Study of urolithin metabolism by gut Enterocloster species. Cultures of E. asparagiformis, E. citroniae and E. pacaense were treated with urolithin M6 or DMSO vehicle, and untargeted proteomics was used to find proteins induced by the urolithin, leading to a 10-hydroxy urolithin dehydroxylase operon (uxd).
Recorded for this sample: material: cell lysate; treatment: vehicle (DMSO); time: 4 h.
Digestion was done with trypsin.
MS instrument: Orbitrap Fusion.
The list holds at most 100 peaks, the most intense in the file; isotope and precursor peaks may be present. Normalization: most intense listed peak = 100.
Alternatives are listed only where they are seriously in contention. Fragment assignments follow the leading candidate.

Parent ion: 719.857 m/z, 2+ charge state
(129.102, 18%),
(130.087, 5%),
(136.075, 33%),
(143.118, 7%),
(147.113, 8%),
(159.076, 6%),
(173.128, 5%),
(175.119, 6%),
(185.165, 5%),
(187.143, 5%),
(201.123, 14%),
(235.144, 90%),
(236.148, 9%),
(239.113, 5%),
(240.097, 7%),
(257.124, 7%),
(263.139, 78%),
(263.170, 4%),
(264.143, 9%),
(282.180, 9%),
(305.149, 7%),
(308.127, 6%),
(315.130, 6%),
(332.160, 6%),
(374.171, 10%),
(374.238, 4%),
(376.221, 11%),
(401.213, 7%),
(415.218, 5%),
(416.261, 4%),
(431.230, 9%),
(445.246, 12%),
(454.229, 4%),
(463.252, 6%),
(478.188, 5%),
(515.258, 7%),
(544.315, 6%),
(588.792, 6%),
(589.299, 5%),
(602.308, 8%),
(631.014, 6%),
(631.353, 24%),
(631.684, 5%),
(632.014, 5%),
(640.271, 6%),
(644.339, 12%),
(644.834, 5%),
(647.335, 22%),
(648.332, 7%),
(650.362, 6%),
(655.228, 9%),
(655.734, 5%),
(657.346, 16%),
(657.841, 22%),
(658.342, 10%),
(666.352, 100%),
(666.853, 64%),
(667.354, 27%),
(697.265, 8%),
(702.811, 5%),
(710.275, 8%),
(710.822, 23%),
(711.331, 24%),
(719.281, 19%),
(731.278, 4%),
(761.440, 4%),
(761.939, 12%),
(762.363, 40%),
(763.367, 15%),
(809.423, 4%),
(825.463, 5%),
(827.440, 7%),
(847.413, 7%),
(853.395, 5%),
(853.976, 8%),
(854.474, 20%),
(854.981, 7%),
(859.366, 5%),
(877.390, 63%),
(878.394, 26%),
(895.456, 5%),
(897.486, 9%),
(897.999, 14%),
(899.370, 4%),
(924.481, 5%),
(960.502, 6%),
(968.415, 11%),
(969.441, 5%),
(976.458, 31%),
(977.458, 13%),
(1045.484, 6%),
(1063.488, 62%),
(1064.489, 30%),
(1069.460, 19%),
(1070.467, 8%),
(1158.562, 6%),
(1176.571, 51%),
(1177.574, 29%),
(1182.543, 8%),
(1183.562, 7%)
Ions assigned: 147.113: y1 +K | 374.238: y3 +QV | 647.335: y6 +GTD | 762.363: y7 +N(deam) | 877.390: y8 +D | 976.458: y9 +V | 1063.488: y10 +S | 1176.571: y11 +L | 588.792: y11^2+ | 263.139: b2 +YV | 376.221: b3 +L | 463.252: b4 +S | 129.102: y1-18 | 130.087: y1-17 | 1045.484: y10-18 | 1158.562: y11-18 | 445.246: b4-18 | 544.315: b5-18 | 235.144: a2 | 159.076: int(GT) | 173.128: int(LS-28) | 201.123: int(LS) | 415.218: int(LSVD) | 136.075: imm Y | 236.148: a2 M+1 | 264.143: b2 M+1 | 589.299: y11^2+ M+1 | 763.367: y7 M+1 | 878.394: y8 M+1 | 977.458: y9 M+1 | 1064.489: y10 M+1 | 1177.574: y11 M+1
Possible sequences: {"YVLSVDN(deam)GTDQVK": 0.99}
Elemental formula: C62H99N15O24 | Calculated monoisotopic mass: 1437.6987 Da | Bonds covered: 8 of 12 | Stretches of unproven order: Y1-V2, G8-D10, Q11-V12